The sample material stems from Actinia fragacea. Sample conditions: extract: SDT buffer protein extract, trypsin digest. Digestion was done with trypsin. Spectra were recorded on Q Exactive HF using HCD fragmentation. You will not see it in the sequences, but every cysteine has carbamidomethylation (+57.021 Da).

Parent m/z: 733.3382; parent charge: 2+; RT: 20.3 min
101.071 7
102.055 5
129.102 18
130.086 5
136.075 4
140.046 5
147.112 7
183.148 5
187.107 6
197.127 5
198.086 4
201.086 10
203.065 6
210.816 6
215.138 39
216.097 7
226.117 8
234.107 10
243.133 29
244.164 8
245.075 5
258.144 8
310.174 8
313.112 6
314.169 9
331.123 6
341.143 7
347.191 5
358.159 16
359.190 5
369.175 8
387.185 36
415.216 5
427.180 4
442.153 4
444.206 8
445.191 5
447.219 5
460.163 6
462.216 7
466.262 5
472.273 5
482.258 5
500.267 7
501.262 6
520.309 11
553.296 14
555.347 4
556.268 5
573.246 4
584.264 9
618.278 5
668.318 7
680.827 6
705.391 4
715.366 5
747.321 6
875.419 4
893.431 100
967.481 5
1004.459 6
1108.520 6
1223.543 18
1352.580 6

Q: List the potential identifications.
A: IEDSQPQDSGVYK (prob. 99%)

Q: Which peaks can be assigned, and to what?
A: 893.431 [y8], 215.138 [a2], 243.133 [b2], 129.102 [y1-H2O], 1223.543 [y11], 358.159 [b3], 553.296 [y5], 584.264 [PQDSGV internal], 226.117 [QP internal], 310.174 [y2], 216.097 [SQ internal], 147.112 [y1], 668.318 [y6], 101.071 [immonium Q], 341.143 [PQD internal], 331.123 [DSQ internal], 1108.520 [y10], 1004.459 [y9-NH3], 313.112 [DSQ-H2O internal], 203.065 [DS internal], 460.163 [EDSQ internal], 1352.580 [y12], 447.219 [y8^2+], 245.075 [ED internal], 445.191 [b4], 466.262 [y4], 102.055 [immonium E], 130.086 [y1-NH3], 573.246 [b5], 198.086 [SQ-H2O internal], 136.075 [immonium Y], 427.180 [b4-H2O], 875.419 [y8-H2O]

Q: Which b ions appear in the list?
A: b2, b3, b4 and b5.

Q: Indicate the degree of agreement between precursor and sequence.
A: The error is -7.8 ppm, given a calculated m/z of 733.3439.

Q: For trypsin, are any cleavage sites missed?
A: No site was missed.